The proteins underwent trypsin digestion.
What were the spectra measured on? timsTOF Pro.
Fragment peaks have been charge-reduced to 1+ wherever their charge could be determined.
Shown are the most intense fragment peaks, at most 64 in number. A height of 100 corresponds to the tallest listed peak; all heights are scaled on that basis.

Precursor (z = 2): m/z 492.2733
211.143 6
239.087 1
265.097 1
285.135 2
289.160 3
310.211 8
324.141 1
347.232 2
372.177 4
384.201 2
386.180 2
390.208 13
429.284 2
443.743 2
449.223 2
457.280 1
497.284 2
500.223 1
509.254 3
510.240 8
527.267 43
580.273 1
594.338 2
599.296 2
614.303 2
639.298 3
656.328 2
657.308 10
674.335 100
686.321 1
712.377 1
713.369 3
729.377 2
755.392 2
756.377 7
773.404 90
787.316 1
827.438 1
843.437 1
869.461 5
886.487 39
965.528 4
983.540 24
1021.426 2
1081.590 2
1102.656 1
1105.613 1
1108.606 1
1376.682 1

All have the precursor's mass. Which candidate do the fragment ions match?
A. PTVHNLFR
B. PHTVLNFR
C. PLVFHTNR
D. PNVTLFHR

The answer is C, PLVFHTNR.

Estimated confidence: 99%
Peak labels: {"289.160": "y2 +NR", "390.208": "y3 +T", "527.267": "y4 +H", "674.335": "y5 +F", "773.404": "y6 +V", "886.487": "y7 +L", "443.743": "y7^2", "211.143": "b2 +PL", "310.211": "b3 +V", "457.280": "b4 +F", "594.338": "b5 +H", "509.254": "y4-H2O", "510.240": "y4-NH3", "656.328": "y5-H2O", "657.308": "y5-NH3", "755.392": "y6-H2O", "756.377": "y6-NH3", "869.461": "y7-NH3", "429.284": "a4", "983.540": "parent", "285.135": "int FH", "384.201": "int VFH", "386.180": "int FHT", "497.284": "int LVFH", "500.223": "int FHTN"}